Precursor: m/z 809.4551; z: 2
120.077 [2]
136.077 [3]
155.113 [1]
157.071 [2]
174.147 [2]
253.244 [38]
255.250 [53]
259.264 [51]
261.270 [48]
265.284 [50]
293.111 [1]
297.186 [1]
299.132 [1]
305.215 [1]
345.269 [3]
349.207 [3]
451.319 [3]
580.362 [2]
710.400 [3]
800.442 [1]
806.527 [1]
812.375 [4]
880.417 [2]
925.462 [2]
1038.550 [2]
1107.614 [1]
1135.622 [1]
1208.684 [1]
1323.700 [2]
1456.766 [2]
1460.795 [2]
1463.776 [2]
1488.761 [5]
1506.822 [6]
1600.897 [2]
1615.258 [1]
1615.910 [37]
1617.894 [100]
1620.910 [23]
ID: (+304.21)-MSSSDLLEK(+304.21) - 90%
Modified residues: a TMTpro tag on the N-terminus and a TMTpro tag on K9
Bonds covered: 4 of 8
Neutral mass: 1616.896 Da
Annotation: 1617.894 -> p, 812.375 -> b5, 451.319 -> y1, 1038.550 -> b7, 925.462 -> b6, 580.362 -> y2, 305.215 -> tag ion, 800.442 -> p-H2O^2+, 806.527 -> y4

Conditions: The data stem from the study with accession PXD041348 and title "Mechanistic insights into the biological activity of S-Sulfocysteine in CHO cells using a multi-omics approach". Sample source (organism): Cricetulus griseus. Sample details: run type: fraction series; strain: CHO-K1 GS; material: cells; extract: tryptic peptides, high pH reversed-phase fraction; fraction: fraction 3. The proteins were cleaved with trypsin. Acquisition was done on timsTOF Pro.